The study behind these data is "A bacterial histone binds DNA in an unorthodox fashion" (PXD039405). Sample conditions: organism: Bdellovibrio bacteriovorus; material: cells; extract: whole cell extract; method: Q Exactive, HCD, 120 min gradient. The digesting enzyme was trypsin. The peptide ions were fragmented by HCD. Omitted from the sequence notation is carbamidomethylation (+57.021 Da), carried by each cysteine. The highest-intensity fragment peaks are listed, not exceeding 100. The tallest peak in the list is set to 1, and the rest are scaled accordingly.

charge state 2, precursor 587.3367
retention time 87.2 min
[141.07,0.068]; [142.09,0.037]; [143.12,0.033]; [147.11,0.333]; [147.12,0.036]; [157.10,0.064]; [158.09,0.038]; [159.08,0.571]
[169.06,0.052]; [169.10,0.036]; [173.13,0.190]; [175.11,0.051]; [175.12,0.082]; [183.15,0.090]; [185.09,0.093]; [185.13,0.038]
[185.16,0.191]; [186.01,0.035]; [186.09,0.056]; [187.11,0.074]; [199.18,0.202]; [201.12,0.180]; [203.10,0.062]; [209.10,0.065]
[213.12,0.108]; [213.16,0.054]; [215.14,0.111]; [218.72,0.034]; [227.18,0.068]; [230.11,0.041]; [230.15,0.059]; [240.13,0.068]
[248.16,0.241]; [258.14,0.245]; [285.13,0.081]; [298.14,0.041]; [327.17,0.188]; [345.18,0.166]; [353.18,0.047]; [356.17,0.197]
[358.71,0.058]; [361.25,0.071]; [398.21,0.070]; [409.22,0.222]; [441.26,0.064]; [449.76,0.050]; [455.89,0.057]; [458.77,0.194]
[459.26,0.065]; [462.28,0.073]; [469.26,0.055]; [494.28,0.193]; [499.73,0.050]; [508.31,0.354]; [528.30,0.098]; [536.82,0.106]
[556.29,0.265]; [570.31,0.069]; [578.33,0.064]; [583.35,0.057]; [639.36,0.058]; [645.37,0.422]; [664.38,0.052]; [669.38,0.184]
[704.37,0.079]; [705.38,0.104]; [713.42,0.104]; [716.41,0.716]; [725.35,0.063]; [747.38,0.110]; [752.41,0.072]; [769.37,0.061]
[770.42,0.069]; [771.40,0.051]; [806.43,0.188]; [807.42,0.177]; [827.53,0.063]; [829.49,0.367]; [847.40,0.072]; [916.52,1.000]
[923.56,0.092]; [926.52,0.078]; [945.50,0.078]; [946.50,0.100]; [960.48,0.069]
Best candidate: TGVSLAHFLTK (secure)
Theoretical neutral mass: 1172.6554 Da | Cleavages seen: 10 of 10 | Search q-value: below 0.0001 | Protein: UDP-N-acetylmuramoylalanine--D-glutamate ligase (murD, Q6MIF8) | Location: 21-31 | Taxon: Bdellovibrio bacteriovorus | Precursor neutral mass: 1172.659 Da
Ion assignments: 147.11 y1 | 248.16 y2 | 361.25 y3 | 508.31 y4 | 645.37 y5 | 716.41 y6 | 358.71 y6++ | 829.49 y7 | 916.52 y8 | 458.77 y8++ | 536.82 y10++ | 159.08 b2 | 258.14 b3 | 345.18 b4 | 926.52 b9 | 449.76 y8-H2O++ | 528.30 y10-NH3++ | 141.07 b2-H2O | 240.13 b3-H2O | 327.17 b4-H2O | 398.21 b8-H2O++ | 230.15 a3 | 578.33 parent-H2O++ | 157.10 int GV | 169.10 int VS-H2O | 173.13 int SL-CO | 185.13 int LA | 187.11 int VS | 201.12 int SL | 209.10 int AH | 215.14 int LT | 285.13 int HF | 356.17 int AHF | 409.22 int SLAH | 469.26 int LAHF